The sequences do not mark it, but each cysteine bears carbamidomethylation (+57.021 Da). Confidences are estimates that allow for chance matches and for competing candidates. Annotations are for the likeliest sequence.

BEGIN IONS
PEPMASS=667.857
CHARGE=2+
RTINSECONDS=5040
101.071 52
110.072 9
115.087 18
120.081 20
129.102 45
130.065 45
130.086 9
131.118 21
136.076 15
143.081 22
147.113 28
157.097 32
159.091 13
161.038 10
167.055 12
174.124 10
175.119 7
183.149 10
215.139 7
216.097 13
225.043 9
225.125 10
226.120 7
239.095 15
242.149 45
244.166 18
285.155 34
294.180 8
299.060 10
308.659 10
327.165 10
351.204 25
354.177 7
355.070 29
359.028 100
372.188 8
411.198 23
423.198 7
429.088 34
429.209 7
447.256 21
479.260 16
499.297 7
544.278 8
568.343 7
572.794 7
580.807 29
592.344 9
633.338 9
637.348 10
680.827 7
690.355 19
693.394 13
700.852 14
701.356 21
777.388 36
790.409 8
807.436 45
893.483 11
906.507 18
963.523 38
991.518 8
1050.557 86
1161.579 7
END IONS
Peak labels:
147.113	y1
294.180	y2
351.204	y3
479.260	y4
592.344	y5
693.394	y6
807.436	y7
906.507	y8
963.523	y9
1050.557	y10
157.097	b1
285.155	b2
372.188	b3
429.209	b4
130.086	y1-NH3
790.409	y7-NH3
1161.579	y11-NH3
580.807	y11-H2O(2+)
354.177	b3-H2O
411.198	b4-H2O
129.102	a1
215.139	TL internal
216.097	QS internal
242.149	LQ internal
101.071	imm(Q)
120.081	imm(F)
What it could be:
1. [+43.0058]-LQSGVNTLQGFK [firm]
Backbone bonds with an ion: 11 of 11 | From protein: Bromodomain-containing protein 7 (BRD7, Q9NPI1) | Protein positions: 378-389 | Order taken from the database: none

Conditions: The analysed material came from Homo sapiens. Peptides were generated by digestion with trypsin. Note that fragmentation was by HCD.